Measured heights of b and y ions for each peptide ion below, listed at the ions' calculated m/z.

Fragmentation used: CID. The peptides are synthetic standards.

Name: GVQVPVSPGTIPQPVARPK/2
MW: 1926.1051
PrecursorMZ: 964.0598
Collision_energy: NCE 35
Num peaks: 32
285.156 8 b3
384.224 6 b4
400.267 2 y3
471.304 5 y4
481.277 2 b5
580.345 3 b6
667.377 22 b7
674.391 11 y13^2
723.925 3 y14^2
764.430 5 b8
772.451 100 y15^2
795.484 1 y7
821.986 25 y16^2
842.481 3 b17^2
886.015 10 y17^2
891.007 2 b18^2
892.536 70 y8
922.499 4 b10
935.549 2 y18^2
1005.620 9 y9
1035.583 15 b11
1106.668 3 y10
1132.636 2 b12
1163.690 5 y11
1260.695 64 b13
1347.774 21 y13
1446.843 5 y14
1456.816 2 b15
1527.853 2 b16
1543.896 79 y15
1642.964 2 y16
1683.954 1 b17

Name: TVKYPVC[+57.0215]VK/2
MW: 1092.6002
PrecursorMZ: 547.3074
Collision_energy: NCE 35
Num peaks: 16
201.123 5 b2
246.181 1 y2
329.218 7 b3
406.212 3 y3
424.720 1 b7^2
447.249 100 y7^2
474.255 7 b8^2
492.282 34 b4
496.784 4 y8^2
505.280 2 y4
602.333 81 y5
688.403 1 b6
765.396 76 y6
848.433 2 b7
893.491 32 y7
947.502 4 b8

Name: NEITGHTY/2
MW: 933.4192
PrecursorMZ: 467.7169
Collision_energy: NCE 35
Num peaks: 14
182.081 3 y1
244.093 56 b2
283.129 4 y2
346.174 1 y6^2
357.177 55 b3
377.180 1 b7^2
410.695 2 y7^2
420.188 4 y3
458.225 7 b4
477.209 20 y4
578.257 83 y5
652.305 3 b6
691.341 100 y6
753.353 3 b7

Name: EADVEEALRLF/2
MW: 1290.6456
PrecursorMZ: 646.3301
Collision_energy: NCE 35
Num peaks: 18
279.170 43 y2
316.114 5 b3
415.182 7 b4
435.271 69 y3
507.249 100 b9^2
544.225 10 b5
548.355 28 y4
563.791 45 b10^2
619.393 24 y5
673.268 6 b6
744.305 12 b7
748.435 29 y6
857.389 26 b8
877.478 38 y7
976.546 5 y8
1013.490 74 b9
1091.573 5 y9
1126.574 16 b10

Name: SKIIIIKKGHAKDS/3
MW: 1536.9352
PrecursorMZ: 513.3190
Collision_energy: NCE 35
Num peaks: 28
216.134 18 b2
221.077 2 y2
329.218 11 b3
349.172 2 y3
371.696 8 y7^2
398.786 3 b7^2
420.209 3 y4
435.743 6 y8^2
442.302 14 b4
462.834 5 b8^2
491.345 16 b9^2
492.285 29 y9^2
548.827 19 y10^2
555.386 3 b5
557.268 3 y5
559.874 5 b10^2
595.393 4 b11^2
605.369 85 y11^2
614.289 10 y6
659.440 16 b12^2
661.911 100 y12^2
668.471 4 b6
716.954 5 b13^2
725.959 2 y13^2
742.384 8 y7
796.565 3 b7
870.479 3 y8
983.563 2 y9

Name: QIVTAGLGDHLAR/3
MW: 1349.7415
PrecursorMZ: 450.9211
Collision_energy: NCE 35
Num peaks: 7
334.677 16 y6^2
419.730 68 y8^2
442.266 11 b4
455.249 11 y9^2
496.299 11 y4
505.773 100 y10^2
555.307 58 y11^2

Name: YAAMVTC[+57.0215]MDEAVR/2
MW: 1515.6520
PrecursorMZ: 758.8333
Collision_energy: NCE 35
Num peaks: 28
235.108 6 b2
274.187 3 y2
306.145 9 b3
345.224 5 y3
360.671 3 y6^2
437.185 9 b4
440.686 1 y7^2
474.267 5 y4
491.210 4 y8^2
536.254 20 b5
540.744 3 y9^2
589.294 12 y5
606.265 4 y10^2
637.301 7 b6
641.783 2 y11^2
677.302 3 y12^2
720.334 10 y6
797.332 4 b7
880.365 31 y7
928.373 3 b8
981.413 100 y8
1043.400 4 b9
1080.481 40 y9
1172.442 6 b10
1211.522 15 y10
1243.479 7 b11
1282.559 8 y11
1342.548 11 b12

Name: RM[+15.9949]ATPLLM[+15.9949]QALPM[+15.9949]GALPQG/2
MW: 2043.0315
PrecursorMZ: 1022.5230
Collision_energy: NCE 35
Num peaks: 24
301.151 13 y3
414.235 7 y4
476.229 7 b4
686.365 5 b6
780.391 2 b14^2
786.381 90 y8
799.449 9 b7
815.909 14 b15^2
872.451 46 b16^2
899.466 12 y9
920.978 4 b17^2
946.485 8 b8
970.503 3 y10
985.007 18 b18^2
1074.543 4 b9
1098.561 3 y11
1145.581 14 b10
1245.597 5 y12
1258.665 100 b11
1358.681 3 y13
1502.753 3 b13
1568.818 10 y15
1630.811 9 b15
1743.895 53 b16

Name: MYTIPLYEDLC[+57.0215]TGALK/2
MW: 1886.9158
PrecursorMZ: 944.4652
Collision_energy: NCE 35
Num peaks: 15
295.111 1 b2
396.159 7 b3
509.243 4 b4
649.334 2 y6
690.347 17 y12^2
746.889 4 y13^2
762.418 2 y7
877.445 4 y8
878.945 2 y15^2
1006.487 8 y9
1169.551 7 y10
1282.635 2 y11
1379.688 100 y12
1492.772 2 y13
1593.819 2 y14

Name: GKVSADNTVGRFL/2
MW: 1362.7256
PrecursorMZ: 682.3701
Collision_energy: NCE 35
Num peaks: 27
279.170 4 y2
285.192 9 b3
372.224 5 b4
435.271 9 y3
436.727 4 b9^2
443.261 10 b5
461.243 2 y8^2
492.293 39 y4
496.762 4 y9^2
540.278 8 y10^2
543.289 33 b11^2
558.288 32 b6
589.812 7 y11^2
591.361 17 y5
616.823 100 b12^2
653.859 44 y12^2
672.331 2 b7
692.409 11 y6
773.379 5 b8
806.452 50 y7
872.447 17 b9
921.479 30 y8
929.469 6 b10
992.516 22 y9
1079.548 62 y10
1085.570 4 b11
1178.616 35 y11